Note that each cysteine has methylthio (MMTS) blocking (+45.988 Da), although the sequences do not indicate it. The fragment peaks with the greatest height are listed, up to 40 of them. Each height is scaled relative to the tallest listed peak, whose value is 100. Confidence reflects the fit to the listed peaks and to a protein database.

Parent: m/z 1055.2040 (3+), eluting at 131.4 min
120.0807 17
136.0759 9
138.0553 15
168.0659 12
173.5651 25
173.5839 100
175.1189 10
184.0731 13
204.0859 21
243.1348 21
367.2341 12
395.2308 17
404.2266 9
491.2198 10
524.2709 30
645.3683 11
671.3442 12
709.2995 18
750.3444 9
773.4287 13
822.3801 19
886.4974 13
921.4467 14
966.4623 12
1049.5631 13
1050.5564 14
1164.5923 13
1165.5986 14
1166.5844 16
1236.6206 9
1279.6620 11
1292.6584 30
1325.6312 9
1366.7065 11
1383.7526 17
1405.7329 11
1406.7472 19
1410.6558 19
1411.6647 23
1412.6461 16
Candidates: {"[-17.0265]-QGLLEFVDITATNNTSAIQDYLQQLTGAR": "90%"}
Modified residues: cyclisation to pyroglutamate on the N-terminus
Molecular formula: C138H219N37O48
Calculated monoisotopic mass: 3162.5833 Da
Mass error: +2.2 ppm
Share of listed intensity explained: 34%
Observed mass: 3162.590 Da
Fragment annotation: y1 (175.12), y4 (404.23), y6 (645.37), y7 (773.43), y8 (886.50), y9 (1049.56), y10 (1164.59), y11 (1292.66), y12 (1405.73), b4 (395.23), b5 (524.27), b6 (671.34), a4 (367.23), Imm-F (120.08), Imm-Y (136.08), y10 isotope (1165.60)

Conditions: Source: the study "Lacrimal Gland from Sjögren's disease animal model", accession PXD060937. Source species: Mus musculus. Sample details: material: lacrimal gland; strain: BALB/c; health: healthy control; time: 38 weeks of age; extract: urea lysate, S-Trap tryptic digest. The protein sample was treated with trypsin for digestion. Acquisition details: instrument Orbitrap Fusion ETD, fragmentation HCD.